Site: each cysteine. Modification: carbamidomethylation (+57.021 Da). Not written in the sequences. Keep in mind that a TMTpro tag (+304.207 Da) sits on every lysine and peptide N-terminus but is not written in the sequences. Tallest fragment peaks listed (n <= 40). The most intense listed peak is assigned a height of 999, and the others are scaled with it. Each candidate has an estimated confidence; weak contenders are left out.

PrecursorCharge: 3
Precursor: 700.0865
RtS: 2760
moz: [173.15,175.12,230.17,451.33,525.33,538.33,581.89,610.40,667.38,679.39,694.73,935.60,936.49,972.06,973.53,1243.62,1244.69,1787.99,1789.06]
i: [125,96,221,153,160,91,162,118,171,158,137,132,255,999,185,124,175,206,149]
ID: LKAQLGPDESK (confidence 0.90)
PTMs: only the fixed ones
Molecular formula: C75[13C]21H163N17[15N]6O27
Calculated monoisotopic mass: 2097.2615 Da
Error: -11.4 ppm
Explained intensity: 18%
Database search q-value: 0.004
Source protein: Histidine--tRNA ligase, cytoplasmic (HARS1, P12081)
Position in protein: 41-51
Species: Homo sapiens
Measured neutral mass: 2097.238 Da
Identified fragments: 581.89 [b_5++], 610.40 [b_6++], 667.38 [y_3+], 936.49 [y_6+]

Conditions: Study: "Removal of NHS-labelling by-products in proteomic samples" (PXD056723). The study covers Homo sapiens and Bos taurus. Recorded for this sample: strain: Expi293; material: cell line tryptic peptides; treatment: Tris quench. Digestion was done with trypsin. Precursors were fragmented using HCD; instrument: Orbitrap Ascend.